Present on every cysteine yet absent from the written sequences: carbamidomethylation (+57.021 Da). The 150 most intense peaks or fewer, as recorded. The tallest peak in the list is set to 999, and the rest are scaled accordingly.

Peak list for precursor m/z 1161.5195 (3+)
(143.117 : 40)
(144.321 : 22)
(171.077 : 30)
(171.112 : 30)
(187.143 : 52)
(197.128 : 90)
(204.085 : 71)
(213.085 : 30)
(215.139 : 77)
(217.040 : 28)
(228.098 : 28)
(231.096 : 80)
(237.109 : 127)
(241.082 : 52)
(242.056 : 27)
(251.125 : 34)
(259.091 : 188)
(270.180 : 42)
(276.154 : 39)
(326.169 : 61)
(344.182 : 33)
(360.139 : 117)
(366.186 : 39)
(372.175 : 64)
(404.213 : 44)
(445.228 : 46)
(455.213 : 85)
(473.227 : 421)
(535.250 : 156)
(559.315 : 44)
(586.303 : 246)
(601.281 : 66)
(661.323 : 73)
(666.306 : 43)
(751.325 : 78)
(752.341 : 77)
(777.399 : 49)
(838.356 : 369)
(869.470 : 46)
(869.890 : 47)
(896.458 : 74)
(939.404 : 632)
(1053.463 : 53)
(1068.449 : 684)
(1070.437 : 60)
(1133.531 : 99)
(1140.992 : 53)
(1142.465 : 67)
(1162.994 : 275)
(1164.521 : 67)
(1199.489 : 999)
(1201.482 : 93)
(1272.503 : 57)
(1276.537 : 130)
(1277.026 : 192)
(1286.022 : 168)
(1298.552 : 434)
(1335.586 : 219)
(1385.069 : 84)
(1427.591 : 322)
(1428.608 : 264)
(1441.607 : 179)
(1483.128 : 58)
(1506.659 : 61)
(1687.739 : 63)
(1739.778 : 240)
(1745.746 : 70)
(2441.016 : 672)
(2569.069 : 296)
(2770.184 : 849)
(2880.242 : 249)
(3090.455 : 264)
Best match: LTEELQTVENGYHDN(+0.98)PTLEVMETSSEMQEK [0.55] / LTEELQTVEN(+0.98)GYHDNPTLEVMETSSEMQEK [0.35]
Too few site-determining ions to place the modification firmly.
From protein: Podocalyxin (PODXL, O00592) | Position in protein: 496-525
Fragment annotation (top candidate): 187.143 -> a2 | 197.128 -> b2-H2O | 213.085 -> int. N(+0.98)P | 215.139 -> b2 | 231.096 -> int. TE | 241.082 -> int. EE-H2O | 259.091 -> int. EE | 276.154 -> y2 | 326.169 -> b3-H2O | 344.182 -> b3 | 360.139 -> int. TEE | 372.175 -> int. EEL | 404.213 -> y3 | 445.228 -> a4 | 455.213 -> b4-H2O | 473.227 -> b4 | 535.250 -> y4 | 586.303 -> b5 | 751.325 -> y6 | 838.356 -> y7 | 869.890 -> y15++ | 896.458 -> b8-H2O | 939.404 -> y8 | 1053.463 -> y18++ | 1068.449 -> y9 | 1133.531 -> b20-H2O++ | 1199.489 -> y10 | 1276.537 -> y22-NH3++ | 1298.552 -> y11 | 1385.069 -> y24++ | 1427.591 -> y12 | 2569.069 -> y22 | 2880.242 -> y25-NH3

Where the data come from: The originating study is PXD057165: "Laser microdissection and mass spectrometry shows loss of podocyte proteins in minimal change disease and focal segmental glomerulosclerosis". This one is from Homo sapiens. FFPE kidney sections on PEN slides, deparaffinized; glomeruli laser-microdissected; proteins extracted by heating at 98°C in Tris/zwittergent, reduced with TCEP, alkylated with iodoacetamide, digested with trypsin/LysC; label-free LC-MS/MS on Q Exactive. Recorded for this sample: material: kidney glomeruli (laser-microdissected, FFPE biopsy); clinical group: membranous nephropathy. The protease here was trypsin. The data come from Q Exactive.